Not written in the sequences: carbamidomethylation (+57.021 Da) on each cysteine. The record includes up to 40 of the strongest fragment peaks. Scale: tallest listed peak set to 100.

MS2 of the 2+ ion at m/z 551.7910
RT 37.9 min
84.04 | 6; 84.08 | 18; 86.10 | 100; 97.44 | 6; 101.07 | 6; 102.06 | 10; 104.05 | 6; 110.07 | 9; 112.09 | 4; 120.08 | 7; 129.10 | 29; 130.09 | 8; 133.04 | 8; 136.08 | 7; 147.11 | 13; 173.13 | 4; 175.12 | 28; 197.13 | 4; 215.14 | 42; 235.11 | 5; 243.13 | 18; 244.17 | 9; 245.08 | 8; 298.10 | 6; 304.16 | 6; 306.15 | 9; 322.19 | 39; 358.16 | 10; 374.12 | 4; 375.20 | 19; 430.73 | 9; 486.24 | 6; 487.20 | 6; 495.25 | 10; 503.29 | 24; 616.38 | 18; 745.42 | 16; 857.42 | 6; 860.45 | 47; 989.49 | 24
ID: IEDELKAER, high, 99%
Calculated monoisotopic mass: 1101.5666 Da; Cleavages seen: 8 of 8; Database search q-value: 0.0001; Source protein: Leucine-rich repeat flightless-interacting protein 2 (Lrrfip2, Q91WK0); Precursor neutral mass: 1101.567 Da; Order taken from the database: none
Peak identities:
- 84.04: Imm-E-H2O
- 84.08: Imm-K-NH3
- 86.10: Imm-L/I
- 102.06: Imm-E
- 112.09: Imm-R-NH3
- 175.12: y1
- 215.14: a2
- 243.13: b2
- 245.08: int(ED)
- 304.16: y2
- 358.16: b3
- 374.12: int(EDE)
- 375.20: y3
- 430.73: y7 2+
- 486.24: y8-H2O 2+
- 487.20: b4
- 495.25: y8 2+
- 503.29: y4
- 616.38: y5
- 745.42: y6
- 860.45: y7
- 989.49: y8

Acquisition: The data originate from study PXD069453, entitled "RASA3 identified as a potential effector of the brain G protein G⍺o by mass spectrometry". The sample analysed here came from Mus musculus. Experimental condition: material: whole brain lysate immunoprecipitate; treatment: control IgG IP; extract: gel plug in-gel tryptic digest. The peptides come from proteins digested with trypsin. Acquisition: HCD on Q Exactive Plus.